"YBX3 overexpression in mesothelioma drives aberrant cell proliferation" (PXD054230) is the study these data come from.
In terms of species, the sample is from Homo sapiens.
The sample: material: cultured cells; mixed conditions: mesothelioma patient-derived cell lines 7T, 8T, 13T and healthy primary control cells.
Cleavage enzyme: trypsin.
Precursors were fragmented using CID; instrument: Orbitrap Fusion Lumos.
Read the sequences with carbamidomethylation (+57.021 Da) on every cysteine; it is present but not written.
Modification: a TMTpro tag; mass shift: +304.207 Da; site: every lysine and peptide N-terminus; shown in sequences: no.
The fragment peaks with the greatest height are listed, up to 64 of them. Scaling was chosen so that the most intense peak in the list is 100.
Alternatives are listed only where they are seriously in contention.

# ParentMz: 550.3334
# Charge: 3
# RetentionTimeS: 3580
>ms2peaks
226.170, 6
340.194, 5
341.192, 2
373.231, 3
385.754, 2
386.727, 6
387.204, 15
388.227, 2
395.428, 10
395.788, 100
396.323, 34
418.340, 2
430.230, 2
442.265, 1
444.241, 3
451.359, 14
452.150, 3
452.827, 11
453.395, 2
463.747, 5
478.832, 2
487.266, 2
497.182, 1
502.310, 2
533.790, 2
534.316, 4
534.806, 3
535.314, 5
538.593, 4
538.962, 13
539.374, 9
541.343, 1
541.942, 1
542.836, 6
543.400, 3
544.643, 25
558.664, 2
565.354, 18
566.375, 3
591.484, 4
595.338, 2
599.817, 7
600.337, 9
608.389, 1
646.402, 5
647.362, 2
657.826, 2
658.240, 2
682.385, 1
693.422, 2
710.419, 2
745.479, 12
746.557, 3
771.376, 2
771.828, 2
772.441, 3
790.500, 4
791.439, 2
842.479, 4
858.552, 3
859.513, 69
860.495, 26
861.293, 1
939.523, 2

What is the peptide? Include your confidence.
VLEVNPQNK
Confidence: 0.99
Lower-ranked matches: none in contention

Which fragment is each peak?
y1(2+) 226.17
y5-17(2+) 444.24
y6(2+) 502.31
precursor-17(3+) 544.64
y2 565.35
b3 646.40
y3 693.42
b4 745.48
y4 790.50
b5-17 842.48
b5 859.51
b6-17 939.52

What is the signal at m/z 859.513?
Assignment for m/z 859.513: b5, i.e. the first 5 residues (VLEVN), charge 1+.